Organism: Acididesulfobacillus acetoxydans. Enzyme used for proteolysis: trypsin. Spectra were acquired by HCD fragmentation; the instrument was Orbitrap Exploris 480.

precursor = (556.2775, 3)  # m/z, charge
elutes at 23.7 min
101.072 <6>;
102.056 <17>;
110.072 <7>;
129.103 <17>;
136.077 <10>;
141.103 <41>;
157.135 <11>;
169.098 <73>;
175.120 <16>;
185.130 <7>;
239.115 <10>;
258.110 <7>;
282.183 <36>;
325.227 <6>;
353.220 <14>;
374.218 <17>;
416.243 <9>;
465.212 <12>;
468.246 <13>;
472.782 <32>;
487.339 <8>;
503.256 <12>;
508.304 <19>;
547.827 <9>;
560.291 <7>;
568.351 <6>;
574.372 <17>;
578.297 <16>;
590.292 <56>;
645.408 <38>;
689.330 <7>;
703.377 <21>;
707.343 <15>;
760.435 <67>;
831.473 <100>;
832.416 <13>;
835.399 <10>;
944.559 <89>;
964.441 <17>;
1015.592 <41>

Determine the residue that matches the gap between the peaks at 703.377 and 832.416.
The gap equals 129.039 and corresponds to glutamate (E), which has a residue mass of 129.043.

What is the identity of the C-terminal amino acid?
R, arginine.

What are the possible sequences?
* HTPEIEQELSEAAGR [0.99]

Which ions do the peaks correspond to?
- 101.072: Q immonium
- 102.056: E immonium
- 110.072: H immonium
- 175.120: y1
- 239.115: b2
- 374.218: y4
- 465.212: b4
- 503.256: y5
- 560.291: b5-H2O
- 578.297: b5
- 590.292: y6
- 689.330: b6-H2O
- 703.377: y7
- 707.343: b6
- 832.416: y8
- 835.399: b7
- 964.441: b8